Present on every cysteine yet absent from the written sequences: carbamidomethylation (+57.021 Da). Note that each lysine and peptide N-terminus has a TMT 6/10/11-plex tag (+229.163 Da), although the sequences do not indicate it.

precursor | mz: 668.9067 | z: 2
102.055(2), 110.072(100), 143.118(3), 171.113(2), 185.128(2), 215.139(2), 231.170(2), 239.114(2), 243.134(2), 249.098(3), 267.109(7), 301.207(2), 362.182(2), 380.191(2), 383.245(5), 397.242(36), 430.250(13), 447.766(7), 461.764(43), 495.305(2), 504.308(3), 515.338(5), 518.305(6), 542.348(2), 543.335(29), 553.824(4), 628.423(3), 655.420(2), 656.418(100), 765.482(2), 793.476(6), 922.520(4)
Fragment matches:
231.170: y2
301.207: b1
430.250: b2
543.335: b3
656.418: b4
793.476: b5
397.242: b5 2+
922.520: b6
461.764: b6 2+
518.305: b7 2+
553.824: b8 2+
515.338: a3
628.423: a4
765.482: a5
143.118: AV-CO internal
171.113: AV internal
185.128: IA internal
215.139: EI-CO internal
239.114: HE-CO internal
243.134: EI internal
249.098: HE-H2O internal
267.109: HE internal
362.182: LHE-H2O internal
380.191: LHE internal
102.055: imm. E
110.072: imm. H
Match: AEILHEIAVL (99%)
Precursor error: +1.8 ppm | Explained intensity: 95% | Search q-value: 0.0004 | Source protein: Serine/threonine-protein kinase 17B (STK17B, O94768) | Protein positions: 75-84 | Species: Homo sapiens | Measured neutral mass: 1335.799 Da | Residues the ladder does not order: V9-L10

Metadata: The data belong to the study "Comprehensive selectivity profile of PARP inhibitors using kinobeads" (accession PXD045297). The sample was obtained from Homo sapiens. Sample details: material: lysate mix of HEK293, K-562, HepG2 cells and placenta; method: kinobeads pull-down, TMT labelled. Digestion enzyme: trypsin.